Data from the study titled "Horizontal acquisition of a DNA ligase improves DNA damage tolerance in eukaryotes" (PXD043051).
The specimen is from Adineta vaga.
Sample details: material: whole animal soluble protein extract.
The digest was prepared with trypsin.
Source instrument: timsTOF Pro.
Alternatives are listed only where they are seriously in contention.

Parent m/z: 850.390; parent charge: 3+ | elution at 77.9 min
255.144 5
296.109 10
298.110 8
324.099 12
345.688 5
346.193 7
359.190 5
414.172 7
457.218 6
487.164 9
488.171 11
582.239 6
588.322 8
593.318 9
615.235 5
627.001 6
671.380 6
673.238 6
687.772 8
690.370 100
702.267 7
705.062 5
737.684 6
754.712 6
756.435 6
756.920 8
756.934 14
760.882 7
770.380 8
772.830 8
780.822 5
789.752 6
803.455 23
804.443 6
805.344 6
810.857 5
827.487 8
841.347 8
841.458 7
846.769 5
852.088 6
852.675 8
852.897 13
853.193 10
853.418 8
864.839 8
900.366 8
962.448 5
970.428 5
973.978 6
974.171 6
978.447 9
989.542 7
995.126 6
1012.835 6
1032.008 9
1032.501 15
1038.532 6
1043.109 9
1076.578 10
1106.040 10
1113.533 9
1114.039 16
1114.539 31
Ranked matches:
* C(+57.02)YYWNLETDEVSWLPPSHPR, 99%
Mods: carbamidomethylation on C1
Formula: C117H161N29O34S
Bonds covered: 11 of 19
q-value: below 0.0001
Neutral mass: 2548.148 Da
Peak assignments: y(5) 593.318 | y(6) 690.370 | y(6)^2+ 345.688 | y(7) 803.455 | y(8) 989.542 | y(9) 1076.578 | y(10)^2+ 588.322 | y(13)^2+ 760.882 | y(17)^2+ 1032.008 | y(18)^2+ 1113.533 | b(2) 324.099 | b(3) 487.164 | b(4) 673.238 | b(6) 900.366 | y(2)-NH3 255.144 | a(2) 296.109 | y(17)^2+ iso1 1032.501 | y(18)^2+ iso1 1114.039 | y(18)^2+ iso2 1114.539